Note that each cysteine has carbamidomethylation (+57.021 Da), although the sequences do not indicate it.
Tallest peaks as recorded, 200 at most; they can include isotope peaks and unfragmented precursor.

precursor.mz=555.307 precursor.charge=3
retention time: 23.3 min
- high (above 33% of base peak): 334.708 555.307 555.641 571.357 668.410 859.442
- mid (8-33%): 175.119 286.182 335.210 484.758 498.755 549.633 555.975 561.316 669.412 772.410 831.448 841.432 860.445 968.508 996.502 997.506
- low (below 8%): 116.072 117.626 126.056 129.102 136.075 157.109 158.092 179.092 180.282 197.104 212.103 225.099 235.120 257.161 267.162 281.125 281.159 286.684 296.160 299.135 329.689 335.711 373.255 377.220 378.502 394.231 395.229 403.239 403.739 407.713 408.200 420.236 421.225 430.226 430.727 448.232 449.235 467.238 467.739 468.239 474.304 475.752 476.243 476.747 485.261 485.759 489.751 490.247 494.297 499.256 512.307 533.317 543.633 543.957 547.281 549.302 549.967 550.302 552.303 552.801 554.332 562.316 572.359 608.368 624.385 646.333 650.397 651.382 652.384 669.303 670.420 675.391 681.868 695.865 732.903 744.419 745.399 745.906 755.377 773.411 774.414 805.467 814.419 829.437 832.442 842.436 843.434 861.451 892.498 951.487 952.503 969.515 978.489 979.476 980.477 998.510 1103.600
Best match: RQYLPNSHPPTVVR
Reliability: very high, 99%
Matched intensity: 90%
Bonds covered: 11 of 13
Source protein: Kappa-casein (CSN3, P07498)
Protein's organism: Homo sapiens
Neutral mass: 1662.899 Da
Order not fixed by the main ion series: R1-Y3
Peak labels:
136.075,immonium Y
157.109,y1-H2O
158.092,y1-NH3
175.119,y1
197.104,internal SH-CO
212.103,internal PN
225.099,internal SH
235.120,internal HP
257.161,y2-NH3
281.125,internal PNS-H2O
281.159,b4++
286.182,y5++
286.684,y5++ 13C
296.160,internal PPT
299.135,internal PNS
329.689,b5++
334.708,y6++
335.210,y6++ 13C
335.711,y6++ 13C2
373.255,y3
394.231,y7-H2O++
395.229,internal PPTV
403.239,y7++
403.739,y7++ 13C
420.236,a3
421.225,b7-H2O++
430.226,b7++
430.727,b7++ 13C
448.232,b3
449.235,b3 13C
474.304,y4
489.751,b8-H2O++
494.297,internal PPTVV
498.755,b8++
499.256,b8++ 13C
533.317,a4
547.281,b9++
549.302,parent-H2O+++
549.633,parent-NH3+++
549.967,parent-NH3+++ 13C
550.302,parent-NH3+++ 13C2
552.303,y10++
552.801,y10++ 13C
555.307,parent+++
555.641,parent+++ 13C
555.975,parent+++ 13C2
561.316,b4
562.316,b4 13C
571.357,y5
572.359,y5 13C
646.333,b11++
650.397,y6-H2O
651.382,y6-NH3
652.384,y6-NH3 13C
668.410,y6
669.412,y6 13C
670.420,y6 13C2
681.868,y12-NH3++
695.865,b12++
744.419,a6
745.399,b13++
745.906,b13++ 13C
755.377,b6-NH3
772.410,b6
773.411,b6 13C
774.414,b6 13C2
805.467,y7
831.448,a7
841.432,b7-H2O
842.436,b7-H2O 13C
843.434,b7-H2O 13C2
859.442,b7
860.445,b7 13C
861.451,b7 13C2
892.498,y8
968.508,a8
969.515,a8 13C
978.489,b8-H2O
979.476,b8-NH3
980.477,b8-NH3 13C
996.502,b8
997.506,b8 13C
998.510,b8 13C2
1103.600,y10

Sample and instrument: The sample comes from Homo sapiens. Recorded for this sample: material: breast milk. Which fragmentation method? HCD.